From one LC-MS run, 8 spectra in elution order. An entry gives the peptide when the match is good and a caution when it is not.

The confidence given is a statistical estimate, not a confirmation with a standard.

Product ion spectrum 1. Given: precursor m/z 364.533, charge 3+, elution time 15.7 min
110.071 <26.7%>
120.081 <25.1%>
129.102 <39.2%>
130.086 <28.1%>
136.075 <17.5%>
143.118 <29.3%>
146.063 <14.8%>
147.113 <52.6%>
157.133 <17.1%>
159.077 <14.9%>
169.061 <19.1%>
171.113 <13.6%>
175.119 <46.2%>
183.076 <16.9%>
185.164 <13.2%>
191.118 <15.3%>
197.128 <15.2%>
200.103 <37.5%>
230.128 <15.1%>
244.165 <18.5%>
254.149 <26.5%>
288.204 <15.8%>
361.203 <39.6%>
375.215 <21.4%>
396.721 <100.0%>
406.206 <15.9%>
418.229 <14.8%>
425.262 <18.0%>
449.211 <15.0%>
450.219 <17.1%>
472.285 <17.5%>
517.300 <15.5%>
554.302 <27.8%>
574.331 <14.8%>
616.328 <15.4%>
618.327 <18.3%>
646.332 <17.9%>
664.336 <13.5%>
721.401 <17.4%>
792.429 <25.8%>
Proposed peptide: EGIAFRPSSK
Probability correct: 0.99
Intensity explained: 44%; Source protein: Desmoglein 3 (DSG3, E1BM91); Order not fixed by the main ion series: E1-I3, P7-S9
Annotation: 147.113 (y1); 418.229 (y4); 574.331 (y5); 721.401 (y6); 361.203 (y6^2); 792.429 (y7); 396.721 (y7^2); 129.102 (y1-H2O); 130.086 (y1-NH3); 169.061 (b2-H2O); 159.077 (a2); 375.215 (internal AFR); 120.081 (Imm-F)

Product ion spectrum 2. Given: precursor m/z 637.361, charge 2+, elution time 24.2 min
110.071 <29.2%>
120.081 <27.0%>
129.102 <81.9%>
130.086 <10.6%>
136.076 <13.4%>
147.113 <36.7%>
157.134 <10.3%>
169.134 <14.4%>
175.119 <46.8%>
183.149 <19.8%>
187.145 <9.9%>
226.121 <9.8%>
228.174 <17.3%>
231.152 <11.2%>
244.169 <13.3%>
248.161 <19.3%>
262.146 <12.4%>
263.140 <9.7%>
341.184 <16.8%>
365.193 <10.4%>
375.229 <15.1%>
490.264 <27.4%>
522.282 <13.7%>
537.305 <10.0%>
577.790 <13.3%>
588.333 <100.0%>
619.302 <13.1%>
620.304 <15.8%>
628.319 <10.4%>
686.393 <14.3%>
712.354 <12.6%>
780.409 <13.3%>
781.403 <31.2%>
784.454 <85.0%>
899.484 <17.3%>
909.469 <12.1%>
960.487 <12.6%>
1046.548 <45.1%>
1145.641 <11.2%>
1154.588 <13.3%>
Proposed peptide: KVFDPVPSGVTK
Probability correct: 0.99
Intensity explained: 59%; Source protein: ATP-dependent RNA helicase A (DHX9, Q28141); Order not fixed by the main ion series: P5-V6, P7-V10
Annotation: 147.113 (y1); 248.161 (y2); 588.333 (y6); 784.454 (y8); 899.484 (y9); 1046.548 (y10); 1145.641 (y11); 228.174 (b2); 490.264 (b4); 686.393 (b6); 129.102 (y1-H2O); 130.086 (y1-NH3); 909.469 (b9-H2O); 341.184 (internal VPSG); 537.305 (internal PVPSGV); 120.081 (Imm-F)

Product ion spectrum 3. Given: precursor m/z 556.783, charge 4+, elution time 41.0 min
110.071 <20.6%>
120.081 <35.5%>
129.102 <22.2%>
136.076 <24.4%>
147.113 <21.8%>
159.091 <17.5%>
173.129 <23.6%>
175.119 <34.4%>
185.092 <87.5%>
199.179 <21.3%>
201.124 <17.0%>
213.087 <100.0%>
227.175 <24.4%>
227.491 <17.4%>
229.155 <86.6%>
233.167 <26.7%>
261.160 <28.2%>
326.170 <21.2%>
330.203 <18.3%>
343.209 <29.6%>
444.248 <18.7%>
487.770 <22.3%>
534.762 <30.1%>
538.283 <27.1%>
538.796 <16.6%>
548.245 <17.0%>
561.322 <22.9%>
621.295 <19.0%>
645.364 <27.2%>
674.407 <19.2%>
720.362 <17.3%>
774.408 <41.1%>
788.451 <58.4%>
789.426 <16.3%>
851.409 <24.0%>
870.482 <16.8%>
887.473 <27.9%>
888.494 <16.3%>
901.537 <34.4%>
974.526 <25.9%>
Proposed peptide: EELGHLQNDLTSLENDKIR
Probability correct: 0.90
Intensity explained: 21%; Source protein: POF1B actin binding protein (POF1B, A0A3Q1M9P6); Order not fixed by the main ion series: E1-L10, N15-I18
Annotation: 175.119 (y1); 645.364 (y5); 774.408 (y6); 444.248 (y7^2); 974.526 (y8); 487.770 (y8^2); 538.283 (y9^2); 870.482 (y7-NH3); 548.245 (b5-H2O); 110.071 (Imm-H)

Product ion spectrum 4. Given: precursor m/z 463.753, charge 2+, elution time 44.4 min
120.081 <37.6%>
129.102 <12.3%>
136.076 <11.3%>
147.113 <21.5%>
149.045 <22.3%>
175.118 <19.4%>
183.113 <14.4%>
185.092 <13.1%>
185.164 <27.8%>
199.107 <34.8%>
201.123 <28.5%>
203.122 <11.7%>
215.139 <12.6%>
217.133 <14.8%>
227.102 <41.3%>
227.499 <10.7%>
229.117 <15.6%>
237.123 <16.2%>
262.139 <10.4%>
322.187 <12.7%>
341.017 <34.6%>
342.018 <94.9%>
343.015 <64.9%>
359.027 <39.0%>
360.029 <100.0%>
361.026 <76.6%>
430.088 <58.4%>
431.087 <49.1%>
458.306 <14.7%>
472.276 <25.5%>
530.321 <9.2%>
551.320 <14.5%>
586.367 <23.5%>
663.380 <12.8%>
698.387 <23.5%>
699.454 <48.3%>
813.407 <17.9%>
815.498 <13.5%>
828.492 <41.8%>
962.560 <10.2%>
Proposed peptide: LDFGFTVK
Probability correct: 0.90
Intensity explained: 15%; Source protein: LIM domain 7 (LMO7, A0A3Q1M7E1); Order not fixed by the main ion series: G4-V7
Annotation: 147.113 (y1); 551.320 (y5); 698.387 (y6); 813.407 (y7); 229.117 (b2); 129.102 (y1-H2O); 201.123 (a2); 120.081 (Imm-F)

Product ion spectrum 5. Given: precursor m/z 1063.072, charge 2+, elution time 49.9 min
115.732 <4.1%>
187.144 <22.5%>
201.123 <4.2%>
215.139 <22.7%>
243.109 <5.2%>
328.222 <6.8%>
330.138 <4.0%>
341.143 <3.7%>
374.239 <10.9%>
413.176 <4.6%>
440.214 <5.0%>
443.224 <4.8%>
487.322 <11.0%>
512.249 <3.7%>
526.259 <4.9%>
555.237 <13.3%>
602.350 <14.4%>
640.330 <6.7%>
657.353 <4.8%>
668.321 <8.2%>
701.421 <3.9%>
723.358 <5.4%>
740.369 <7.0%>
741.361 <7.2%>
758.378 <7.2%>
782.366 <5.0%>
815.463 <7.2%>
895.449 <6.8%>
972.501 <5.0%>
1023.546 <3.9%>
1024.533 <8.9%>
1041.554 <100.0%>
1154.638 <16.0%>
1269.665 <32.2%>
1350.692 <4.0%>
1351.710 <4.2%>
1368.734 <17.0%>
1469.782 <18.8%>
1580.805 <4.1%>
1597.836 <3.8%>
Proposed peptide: TILSNQTVNIPENVDINLK
Probability correct: 0.99
Intensity explained: 67%; Source protein: Large ribosomal subunit protein uL6 (G3MXR3); Order not fixed by the main ion series: T1-I2, S4-Q6, T7-N9, P11-E12, N17-K19
Annotation: 374.239 (y3); 487.322 (y4); 602.350 (y5); 701.421 (y6); 815.463 (y7); 1041.554 (y9); 1154.638 (y10); 215.139 (b2); 328.222 (b3); 657.353 (b6); 1023.546 (y9-H2O); 1024.533 (y9-NH3); 640.330 (b6-NH3); 187.144 (a2); 201.123 (internal LS); 243.109 (internal NQ); 330.138 (internal SNQ); 341.143 (internal PEN); 440.214 (internal PENV); 443.224 (internal LSNQ); 555.237 (internal PENVD); 668.321 (internal PENVDI)

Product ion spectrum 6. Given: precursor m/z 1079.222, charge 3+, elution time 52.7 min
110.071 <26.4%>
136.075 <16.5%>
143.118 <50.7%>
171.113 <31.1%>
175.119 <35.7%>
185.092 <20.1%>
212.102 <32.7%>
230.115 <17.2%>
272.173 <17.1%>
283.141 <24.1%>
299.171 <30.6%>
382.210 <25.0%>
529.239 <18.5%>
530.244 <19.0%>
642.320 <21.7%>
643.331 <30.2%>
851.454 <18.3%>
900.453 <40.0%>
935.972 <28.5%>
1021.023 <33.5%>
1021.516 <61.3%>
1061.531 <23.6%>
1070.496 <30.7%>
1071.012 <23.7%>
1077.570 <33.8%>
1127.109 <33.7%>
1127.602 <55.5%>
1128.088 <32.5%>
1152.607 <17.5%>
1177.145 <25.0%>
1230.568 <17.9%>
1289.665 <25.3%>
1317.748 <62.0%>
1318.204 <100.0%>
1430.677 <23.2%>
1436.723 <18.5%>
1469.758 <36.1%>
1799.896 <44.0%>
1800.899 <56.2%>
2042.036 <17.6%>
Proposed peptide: GIQTSDPNAVVIGLAPEHFHYQILNQAFR
Probability correct: 0.90
Intensity explained: 54%; Source protein: Haloacid dehalogenase-like hydrolase domain-containing protein 2 (HDHD2, Q3ZCH9); Order not fixed by the main ion series: G1-I2, T4-V10, G13-L14, A15-H18, Y21-F28
Annotation: 175.119 (y1); 1152.607 (y9); 1289.665 (y10); 1436.723 (y11); 935.972 (y15^2); 1021.023 (y17^2); 1077.570 (y18^2); 1127.109 (y19^2); 171.113 (b2); 299.171 (b3); 1799.896 (b18); 900.453 (b18^2); 382.210 (b4-H2O); 143.118 (a2); 283.141 (internal PNA); 110.071 (Imm-H); 136.075 (Imm-Y); 1021.516 (y17^2 13C); 1127.602 (y19^2 13C); 1800.899 (b18 13C)

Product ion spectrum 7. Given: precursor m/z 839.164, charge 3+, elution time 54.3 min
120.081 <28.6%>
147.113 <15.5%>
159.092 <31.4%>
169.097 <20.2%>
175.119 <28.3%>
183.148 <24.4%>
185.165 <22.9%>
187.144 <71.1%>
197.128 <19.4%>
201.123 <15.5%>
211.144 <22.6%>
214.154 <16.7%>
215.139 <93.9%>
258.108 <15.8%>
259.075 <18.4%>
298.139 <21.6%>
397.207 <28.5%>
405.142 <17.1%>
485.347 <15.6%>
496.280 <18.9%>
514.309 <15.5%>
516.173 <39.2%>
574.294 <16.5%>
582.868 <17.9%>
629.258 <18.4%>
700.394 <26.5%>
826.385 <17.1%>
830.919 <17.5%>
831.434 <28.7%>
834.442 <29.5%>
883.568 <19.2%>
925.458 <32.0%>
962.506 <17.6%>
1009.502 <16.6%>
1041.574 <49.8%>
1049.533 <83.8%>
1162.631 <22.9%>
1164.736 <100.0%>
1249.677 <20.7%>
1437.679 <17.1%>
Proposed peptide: TLVPAEVVSENVIPALGLVEPIKK
Probability correct: 0.60
Annotation: 147.113 (y1); 485.347 (y4); 883.568 (y8); 1164.736 (y11); 582.868 (y11^2); 215.139 (b2); 197.128 (b2-H2O); 187.144 (a2); 298.139 (internal PAE); 397.207 (internal VPAE); 496.280 (internal PAEVV)

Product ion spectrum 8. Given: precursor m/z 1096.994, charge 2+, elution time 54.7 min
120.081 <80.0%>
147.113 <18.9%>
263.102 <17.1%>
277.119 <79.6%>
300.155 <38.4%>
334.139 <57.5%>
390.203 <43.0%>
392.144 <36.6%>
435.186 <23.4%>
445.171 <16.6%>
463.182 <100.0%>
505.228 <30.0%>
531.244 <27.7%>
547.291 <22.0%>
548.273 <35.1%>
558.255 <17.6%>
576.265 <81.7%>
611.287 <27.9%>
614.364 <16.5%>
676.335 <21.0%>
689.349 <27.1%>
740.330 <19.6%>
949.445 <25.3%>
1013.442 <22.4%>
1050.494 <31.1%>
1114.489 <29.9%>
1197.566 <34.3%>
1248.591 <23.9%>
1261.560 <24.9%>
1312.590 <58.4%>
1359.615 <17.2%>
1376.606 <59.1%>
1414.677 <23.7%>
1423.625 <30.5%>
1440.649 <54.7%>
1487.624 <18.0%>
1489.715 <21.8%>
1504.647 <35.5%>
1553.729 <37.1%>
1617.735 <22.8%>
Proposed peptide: ADFELLQDFTC[Carbamidomethyl]LEM[Oxidation]M[Oxidation]AVK
Probability correct: 0.99
Intensity explained: 82%; Source protein: BPI fold containing family A, member 2C (BSP30C, Q0PH99); Order not fixed by the main ion series: A1-F3, Q7-D8, C11-L12, M14-V17
Annotation: 147.113 (y1); 611.287 (y5); 740.330 (y6); 1013.442 (y8); 1114.489 (y9); 1261.560 (y10); 1504.647 (y12); 1617.735 (y13); 334.139 (b3); 463.182 (b4); 576.265 (b5); 689.349 (b6); 547.291 (y5-CH4SO); 676.335 (y6-CH4SO); 949.445 (y8-CH4SO); 1050.494 (y9-CH4SO); 1197.566 (y10-CH4SO); 1312.590 (y11-CH4SO); 1440.649 (y12-CH4SO); 1487.624 (y12-NH3); 1553.729 (y13-CH4SO); 445.171 (b4-H2O); 558.255 (b5-H2O); 435.186 (a4); 548.273 (a5); 263.102 (internal DF); 277.119 (internal FE); 390.203 (internal FEL); 392.144 (internal DFE); 505.228 (internal DFEL); 120.081 (Imm-F)

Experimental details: Derived from Bos taurus. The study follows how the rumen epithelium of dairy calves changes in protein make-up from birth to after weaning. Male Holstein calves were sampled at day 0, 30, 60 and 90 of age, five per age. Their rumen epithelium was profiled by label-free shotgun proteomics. Sample details: strain: Holstein; material: rumen epithelium. Proteolysis was carried out with trypsin. The instrument in this experiment was Q Exactive HF; ions were fragmented by HCD.